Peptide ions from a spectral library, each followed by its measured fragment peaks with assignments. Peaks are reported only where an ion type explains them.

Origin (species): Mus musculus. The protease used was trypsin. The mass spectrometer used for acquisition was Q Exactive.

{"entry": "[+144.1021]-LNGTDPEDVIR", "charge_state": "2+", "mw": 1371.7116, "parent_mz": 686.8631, "peaks": [[145.108, 26, "cleaved tag"], [158.092, 6, "y1-17"], [175.119, 33, "y1"], [227.103, 7, "PE internal"], [230.198, 9, "a1"], [258.193, 11, "b1"], [271.176, 5, "y2-17"], [342.129, 14, "DPE internal"], [372.236, 5, "b2"], [387.271, 27, "y3"], [441.198, 8, "PEDV internal"], [502.302, 9, "y4"], [530.305, 9, "b4"], [645.334, 23, "b5"], [728.394, 100, "y6"], [986.449, 5, "b8"], [1001.490, 5, "y9"], [1115.534, 13, "y10"]]}
P(correct): 99%

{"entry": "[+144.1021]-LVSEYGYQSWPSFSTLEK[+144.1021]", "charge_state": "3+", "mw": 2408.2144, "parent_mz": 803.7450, "peaks": [[120.081, 54, "immonium F"], [136.076, 70, "immonium Y"], [145.108, 31, "cleaved tag"], [159.092, 100, "immonium W"], [185.092, 14, "PS internal"], [258.193, 19, "b1"], [291.215, 65, "y1"], [357.261, 19, "b2"], [402.247, 12, "y2-18"], [420.257, 21, "y2"], [533.342, 14, "y3"], [573.338, 39, "b4"], [634.389, 17, "y4"], [721.423, 17, "y5"], [736.405, 19, "b5"], [793.422, 47, "b6"], [955.521, 16, "y7"], [1052.576, 40, "y8"]]}
P(correct): 99%